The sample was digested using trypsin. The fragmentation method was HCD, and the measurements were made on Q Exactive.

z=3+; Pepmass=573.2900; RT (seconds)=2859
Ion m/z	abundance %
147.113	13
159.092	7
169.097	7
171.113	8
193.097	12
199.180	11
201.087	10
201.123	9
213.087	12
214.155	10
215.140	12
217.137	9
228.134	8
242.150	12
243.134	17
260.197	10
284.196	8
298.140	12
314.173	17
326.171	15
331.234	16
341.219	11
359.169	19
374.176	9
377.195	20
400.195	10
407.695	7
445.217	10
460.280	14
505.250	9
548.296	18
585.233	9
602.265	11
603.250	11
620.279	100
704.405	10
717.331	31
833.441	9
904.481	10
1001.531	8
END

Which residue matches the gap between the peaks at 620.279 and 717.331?
The distance between the peaks is 97.052, which fits the residue mass of proline (P), 97.053.

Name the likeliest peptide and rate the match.
GYRQDPPAEMLEALK - 99%

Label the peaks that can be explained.
147.113 is y1, 260.197 is y2, 331.234 is y3, 460.280 is y4, 704.405 is y6, 833.441 is y7, 904.481 is y8, 1001.531 is y9, 377.195 is b3, 505.250 is b4, 620.279 is b5, 717.331 is b6, 359.169 is b6^2, 407.695 is b7^2, 602.265 is b5-H2O, 603.250 is b5-NH3, 193.097 is a2, 169.097 is int(PA), 201.087 is int(AE), 213.087 is int(DP), 215.140 is int(LE-CO), 243.134 is int(LE), 298.140 is int(PAE), 314.173 is int(LEA), 374.176 is int(EML), 400.195 is int(RQD)

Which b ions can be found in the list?
b3, b4, b5, b6 and b7.

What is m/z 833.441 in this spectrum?
mz=833.441; ion=y7; description=the last 7 residues (EMLEALK), charge 1+

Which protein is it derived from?
UDP-glucose 4-epimerase (MMYC01_205873, A0A175W562), residues 354 to 368.

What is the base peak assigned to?
The annotation at m/z 620.279 is b5, which stands for the first 5 residues (GYRQD), charge 1+.